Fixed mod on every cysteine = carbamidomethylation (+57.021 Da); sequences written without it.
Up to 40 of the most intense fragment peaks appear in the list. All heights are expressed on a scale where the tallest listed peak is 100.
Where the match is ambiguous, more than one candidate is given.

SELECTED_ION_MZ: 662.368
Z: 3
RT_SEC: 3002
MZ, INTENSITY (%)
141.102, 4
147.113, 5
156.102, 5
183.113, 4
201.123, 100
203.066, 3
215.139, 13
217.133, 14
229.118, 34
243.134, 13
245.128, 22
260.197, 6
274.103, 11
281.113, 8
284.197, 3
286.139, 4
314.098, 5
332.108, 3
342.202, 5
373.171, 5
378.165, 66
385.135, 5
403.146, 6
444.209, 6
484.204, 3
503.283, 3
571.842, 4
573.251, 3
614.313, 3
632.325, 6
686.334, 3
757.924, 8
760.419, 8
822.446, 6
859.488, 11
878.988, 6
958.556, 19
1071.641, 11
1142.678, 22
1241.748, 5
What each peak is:
ion	m/z
y1 +K	147.11
y2 +L	260.20
y4 +NE	503.28
y5 +E	632.33
y6 +K	760.42
y7 +V	859.49
y8 +V	958.56
y9 +I	1071.64
y10 +A	1142.68
y10 2+	571.84
y11 +V	1241.75
y14 2+ +SDA	757.92
y15 2+ +E	822.45
y16 2+ +L	878.99
b2 +DI	229.12
b3 +L	342.20
y5-H2O	614.31
a2	201.12
internal-SD	203.07
internal-LE-CO	215.14
internal-LE	243.13
internal-SDA	274.10
internal-VAI	284.20
internal-DAV	286.14
internal-ESD-H2O	314.10
internal-ESD	332.11
internal-SDAV	373.17
internal-ESDA	403.15
Proposed peptide: DILESDAVAIVVKENELK, 99%
Modifications: none
Chemical formula: C87H149N21O31
Calculated mass: 1984.0728 Da
Intensity explained: 70%
Protein match: Small GTP-binding protein (Cthe_0042, A3DBF4)
Protein positions: 209-226
Precursor neutral mass: 1984.082 Da
Order not shown by the fragments: D1-I2, S5-A7, N15-E16

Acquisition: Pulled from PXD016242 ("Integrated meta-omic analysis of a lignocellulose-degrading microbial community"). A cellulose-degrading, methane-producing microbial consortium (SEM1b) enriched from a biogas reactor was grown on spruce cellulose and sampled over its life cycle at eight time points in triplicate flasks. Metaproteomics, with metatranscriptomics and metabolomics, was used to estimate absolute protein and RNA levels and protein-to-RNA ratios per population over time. Experimental condition: organism: SEM1b microbial consortium (Ruminiclostridium thermocellum, Coprothermobacter proteolyticus, Methanothermobacter thermautotrophicus and others); material: cells from culture; medium: spruce cellulose medium; time: 23 h. Proteolysis: trypsin. Acquisition details: instrument Q Exactive, fragmentation HCD.